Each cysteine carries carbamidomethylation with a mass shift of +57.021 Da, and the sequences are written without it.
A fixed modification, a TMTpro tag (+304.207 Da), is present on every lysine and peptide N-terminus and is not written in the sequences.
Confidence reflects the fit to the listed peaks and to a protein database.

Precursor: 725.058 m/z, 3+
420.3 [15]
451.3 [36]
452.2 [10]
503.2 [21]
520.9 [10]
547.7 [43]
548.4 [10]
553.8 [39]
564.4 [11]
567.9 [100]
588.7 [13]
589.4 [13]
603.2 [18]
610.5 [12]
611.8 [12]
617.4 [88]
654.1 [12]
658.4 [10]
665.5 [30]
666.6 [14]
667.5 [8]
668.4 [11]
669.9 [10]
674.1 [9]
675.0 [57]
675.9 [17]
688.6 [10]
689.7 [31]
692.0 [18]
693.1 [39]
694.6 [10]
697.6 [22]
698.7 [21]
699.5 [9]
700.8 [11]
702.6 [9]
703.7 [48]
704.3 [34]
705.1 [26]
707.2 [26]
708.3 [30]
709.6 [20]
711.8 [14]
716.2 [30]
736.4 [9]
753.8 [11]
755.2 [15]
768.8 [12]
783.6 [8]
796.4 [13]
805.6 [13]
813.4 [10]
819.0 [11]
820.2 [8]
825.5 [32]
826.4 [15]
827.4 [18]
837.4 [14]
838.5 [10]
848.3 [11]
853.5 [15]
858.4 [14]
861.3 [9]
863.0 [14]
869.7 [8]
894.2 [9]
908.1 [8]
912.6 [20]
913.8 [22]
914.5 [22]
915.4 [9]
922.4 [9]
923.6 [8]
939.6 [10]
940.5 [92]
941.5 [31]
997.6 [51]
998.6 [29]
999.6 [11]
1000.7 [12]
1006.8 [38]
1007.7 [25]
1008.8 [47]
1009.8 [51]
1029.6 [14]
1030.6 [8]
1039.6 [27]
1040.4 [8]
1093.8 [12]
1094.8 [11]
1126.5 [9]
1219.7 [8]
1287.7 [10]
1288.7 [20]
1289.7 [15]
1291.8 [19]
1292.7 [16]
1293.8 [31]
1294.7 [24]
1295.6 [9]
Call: YSNSALGHVN[+0.9840]CTIK
How sure: 98%
Alternative assignments: nothing close
Modifications: deamidation on N10; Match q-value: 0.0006; From protein: Reticulon-4 (RTN4, Q9NQC3); Position in protein: 1091-1104; Precursor neutral mass: 2172.152 Da; Stretches of unproven order: Y1-S4, L6-G7, V9-N10
Explained peaks:
451.3	y1
452.2	y1 M+1
564.4	y2
567.9	b8++
617.4	y8++ or b9++
665.5	y3
666.6	y3 M+1
674.1	y9++
675.0	b10++
709.6	y10++
805.6	b12++
825.5	y4
826.4	y4 M+1
827.4	b5
912.6	a6
940.5	y5 or b6
997.6	b7
998.6	b7 M+1
1039.6	y6
1040.4	y6 M+1

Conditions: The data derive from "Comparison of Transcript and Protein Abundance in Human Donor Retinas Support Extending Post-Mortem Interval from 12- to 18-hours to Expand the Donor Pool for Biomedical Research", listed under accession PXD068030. The sample analysed here came from Homo sapiens. Recorded for this sample: material: retina (macular punch inferior to fovea); mixed in multiplex: post-mortem interval 12 h and 18 h, 7 donors; fraction: high pH fraction 27% acetonitrile. The protease used was trypsin. These are CID spectra acquired on Orbitrap Eclipse. Fragment masses are of low resolution, good to about 0.5 m/z.